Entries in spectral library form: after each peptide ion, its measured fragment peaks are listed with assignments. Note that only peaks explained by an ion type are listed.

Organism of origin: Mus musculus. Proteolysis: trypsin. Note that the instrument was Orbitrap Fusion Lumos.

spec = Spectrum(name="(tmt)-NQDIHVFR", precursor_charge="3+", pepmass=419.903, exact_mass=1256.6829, peaks=[(120.0811,0.20,"immonium F"),(158.0929,0.14,"y1-NH3"),(175.1194,0.46,"y1"),(230.1708,1.00,"tag ion"),(279.6616,0.25,"y4++"),(305.1614,0.16,"y2-NH3"),(322.1882,0.29,"y2"),(344.2140,0.27,"b1"),(444.2775,0.13,"a2"),(472.2727,0.23,"b2"),(558.3156,0.22,"y4"),(570.2736,0.08,"b3-NH3"),(587.2997,0.93,"b3")])
Match confidence: near certain, 99%

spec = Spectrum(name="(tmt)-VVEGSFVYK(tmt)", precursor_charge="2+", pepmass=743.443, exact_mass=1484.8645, peaks=[(120.0811,0.04,"immonium F"),(136.0760,0.03,"immonium Y"),(230.1707,1.00,"tag ion"),(301.2444,0.33,"a1"),(329.2395,0.49,"b1"),(376.2767,0.27,"y1"),(400.3130,0.05,"a2"),(428.3080,0.20,"b2"),(529.3560,0.05,"a3"),(539.3404,0.30,"y2"),(557.3511,0.16,"b3"),(614.3727,0.10,"b4"),(638.4093,0.11,"y3"),(673.4099,0.07,"a5"),(683.3944,0.04,"b5-H2O"),(701.4051,0.21,"b5"),(785.4778,0.06,"y4"),(820.4787,0.12,"a6"),(830.4634,0.06,"b6-H2O"),(848.4734,0.20,"b6"),(872.5101,0.04,"y5"),(919.5470,0.04,"a7"),(929.5314,0.12,"y6"),(947.5423,0.13,"b7"),(1058.5740,0.08,"y7"),(1110.6053,0.03,"b8"),(1157.6425,0.09,"y8")])
Match confidence: near certain, 99%

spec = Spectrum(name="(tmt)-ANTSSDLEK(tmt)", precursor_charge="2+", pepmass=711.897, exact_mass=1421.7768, peaks=[(230.1706,1.00,"tag ion"),(273.2130,0.15,"a1"),(301.2080,0.19,"b1"),(376.2768,0.33,"y1"),(415.2514,0.10,"b2"),(488.3040,0.04,"a3"),(505.3201,0.07,"y2"),(516.2980,0.04,"b3"),(603.3318,0.04,"b4"),(618.4036,0.14,"y3"),(690.3644,0.04,"b5"),(703.3899,0.04,"parent-NH3++"),(805.3906,0.25,"b6"),(907.4971,0.07,"y6"),(918.4785,0.04,"b7"),(1008.5387,0.04,"y7"),(1019.5204,0.03,"a8"),(1047.5181,0.10,"b8"),(1122.5846,0.05,"y8")])
Match confidence: near certain, 99%

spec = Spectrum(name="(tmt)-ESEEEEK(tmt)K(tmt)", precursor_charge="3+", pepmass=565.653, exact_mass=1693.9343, peaks=[(230.1705,1.00,"tag ion"),(331.2156,0.14,"a1"),(359.2131,0.21,"b1"),(367.2706,0.18,"y2++"),(376.2761,0.22,"y1"),(431.7935,0.09,"y3++"),(487.3077,0.07,"y4-H2O++"),(496.3140,0.12,"y4++"),(559.6467,0.07,"parent-H2O+++"),(575.2876,0.07,"b3"),(668.8729,0.17,"y7++"),(704.3331,0.12,"b4"),(833.3740,0.09,"b5"),(962.4155,0.09,"b6")])
Match confidence: near certain, 99%